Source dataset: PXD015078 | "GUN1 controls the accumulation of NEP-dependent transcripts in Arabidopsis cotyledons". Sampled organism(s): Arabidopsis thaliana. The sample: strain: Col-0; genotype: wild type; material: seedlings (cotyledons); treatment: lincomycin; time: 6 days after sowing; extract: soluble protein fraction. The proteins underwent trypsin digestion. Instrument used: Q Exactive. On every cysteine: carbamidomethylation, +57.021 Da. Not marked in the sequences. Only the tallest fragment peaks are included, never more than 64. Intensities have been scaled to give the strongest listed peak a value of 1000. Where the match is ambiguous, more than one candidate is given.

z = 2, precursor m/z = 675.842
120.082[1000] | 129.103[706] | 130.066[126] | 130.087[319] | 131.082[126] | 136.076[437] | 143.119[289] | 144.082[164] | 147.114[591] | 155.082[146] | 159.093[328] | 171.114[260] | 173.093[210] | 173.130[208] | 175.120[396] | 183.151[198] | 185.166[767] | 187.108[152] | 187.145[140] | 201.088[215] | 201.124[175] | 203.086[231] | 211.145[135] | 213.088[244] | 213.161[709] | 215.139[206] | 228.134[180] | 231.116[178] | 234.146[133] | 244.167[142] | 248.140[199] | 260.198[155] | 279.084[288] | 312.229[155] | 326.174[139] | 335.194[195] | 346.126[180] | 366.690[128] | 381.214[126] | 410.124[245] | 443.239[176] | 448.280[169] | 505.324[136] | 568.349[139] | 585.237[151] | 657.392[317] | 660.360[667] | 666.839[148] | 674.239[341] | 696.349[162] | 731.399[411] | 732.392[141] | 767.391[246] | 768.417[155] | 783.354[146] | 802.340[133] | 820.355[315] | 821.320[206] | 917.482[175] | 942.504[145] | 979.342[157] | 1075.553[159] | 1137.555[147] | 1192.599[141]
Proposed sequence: QFGTWAPDITSK (prob. 0.99)
Chemical formula: C62H91N15O19
Bonds covered: 8 of 11
Observed mass: 1349.669 Da
Annotation:
ion	m/z
y1	147.114
y2	234.146
y3	335.194
y4	448.280
y6	660.360
y7	731.399
y8	917.482
y10	1075.553
y1-H2O	129.103
y1-NH3	130.087
a2	248.140
precursor-H2O 2+	666.839
PDI internal	326.174
imm(F)	120.082
imm(W)	159.093